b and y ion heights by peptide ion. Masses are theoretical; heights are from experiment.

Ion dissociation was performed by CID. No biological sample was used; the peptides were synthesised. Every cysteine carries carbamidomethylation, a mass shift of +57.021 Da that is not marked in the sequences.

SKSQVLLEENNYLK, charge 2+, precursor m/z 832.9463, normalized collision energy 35
  1135.599 100% [y9]
  1022.515 79% [y8]
  909.431 76% [y7]
  780.389 42% [y6]
  1449.758 38% [y12]
  756.461 36% [b7]
  643.377 25% [b6]
  1234.668 25% [y10]
  651.346 20% [y5]
  885.504 17% [b8]
  530.293 15% [b5]
  1014.547 11% [b9]
  1362.726 10% [y11]
  1518.780 10% [b13]
  1405.696 8% [b12]
  537.303 7% [y4]
  703.352 7% [b12++]
  789.430 7% [y13++]
  423.260 5% [y3]
  1128.589 5% [b10]
  1242.632 5% [b11]
  260.197 3% [y2]
  431.225 3% [b4]
  443.256 3% [b8++]
  303.166 2% [b3]
  617.838 2% [y10++]
  759.894 2% [b13++]
  378.734 1% [b7++]
  621.820 1% [b11++]
  681.867 1% [y11++]

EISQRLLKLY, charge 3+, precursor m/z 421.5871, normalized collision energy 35
  510.814 100% [y8++]
  403.268 68% [y6++]
  536.344 61% [y4]
  467.298 45% [y7++]
  649.428 15% [y5]
  182.081 12% [y1]
  325.218 5% [y5++]
  423.260 5% [y3]
  541.340 4% [b9++]
  243.134 3% [b2]
  268.676 3% [y4++]
  295.165 3% [y2]
  614.326 3% [b5]

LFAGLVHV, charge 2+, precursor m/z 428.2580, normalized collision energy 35
  595.356 100% [y6]
  261.160 49% [b2]
  524.319 17% [y5]
  332.197 11% [b3]
  354.214 7% [y3]
  234.152 6% [y4++]
  742.425 6% [y7]
  369.719 5% [b7++]
  502.302 4% [b5]
  255.145 3% [y2]
  371.716 3% [y7++]
  389.218 2% [b4]
  467.298 2% [y4]
  738.430 2% [b7]
  601.371 1% [b6]